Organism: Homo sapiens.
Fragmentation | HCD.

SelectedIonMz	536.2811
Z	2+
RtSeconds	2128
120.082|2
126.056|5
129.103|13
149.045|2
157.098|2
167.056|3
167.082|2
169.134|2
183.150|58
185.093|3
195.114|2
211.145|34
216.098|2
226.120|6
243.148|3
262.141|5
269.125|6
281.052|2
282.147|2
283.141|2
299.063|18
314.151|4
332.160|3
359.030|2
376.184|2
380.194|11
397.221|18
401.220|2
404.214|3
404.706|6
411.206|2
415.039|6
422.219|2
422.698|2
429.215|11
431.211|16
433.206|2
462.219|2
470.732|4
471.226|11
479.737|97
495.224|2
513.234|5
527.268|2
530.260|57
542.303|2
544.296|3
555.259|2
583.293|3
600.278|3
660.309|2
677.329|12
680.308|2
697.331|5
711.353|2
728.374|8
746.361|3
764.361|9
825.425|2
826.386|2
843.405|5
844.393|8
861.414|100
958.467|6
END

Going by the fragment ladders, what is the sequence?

Precursor: m/z 536.2811; charge: 2+; neutral mass: 1070.548 Da.

y ladder, read from the C-terminal end, beginning with water plus a proton (19.018):
y2 262.141: +243.123 = a gap that may be D + K, or R + S (this step gives no order)
y3 376.184: +114.043 = N
y4 433.206: +57.022 = G
y5 530.260: +97.054 = P
y6 677.329: +147.069 = F
y7 764.361: +87.032 = S
y8 861.414: +97.053 = P
y9 958.467: +97.053 = P
Mass difference, last y ion to MH+: 113.09 = L/I

b series, read from the N-terminus, beginning at a proton (1.007):
b2 211.145: +210.138 = a gap that may be L/I + P (this step gives no order)
b? 542.303: +331.158 = residues not identified by this step

Reading, N- to C-terminus: LPPSFPGN<243.123> (unresolved stretches are given as masses). Any L could be I.

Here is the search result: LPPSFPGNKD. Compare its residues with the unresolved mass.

- KD: calculated 243.122, observed 243.123
Peptide mass: 1070.540 Da (calculated).

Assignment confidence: very strong, 99%
Peak labels: 861.414 y8, 479.737 y9++, 183.150 a2, 530.260 y5, 211.145 b2, 397.221 PGNK internal, 431.211 y8++, 677.329 y6, 471.226 y9-NH3++, 429.215 PPSF internal, 764.361 y7, 844.393 y8-NH3, 958.467 y9, 269.125 PGN internal, 262.141 y2, 513.234 y5-NH3, 843.405 y8-H2O, 470.732 y9-H2O++, 314.151 PSF-H2O internal, 600.278 PSFPGN internal, 185.093 PS internal, 583.293 PPSFPG internal, 332.160 PSF internal, 243.148 NK internal, 542.303 b5, 120.082 F immonium, 195.114 PP internal, 433.206 y4, 167.082 PS-H2O internal, 157.098 PS-CO internal, 282.147 PPS internal, 422.698 y8-NH3++, 376.184 y3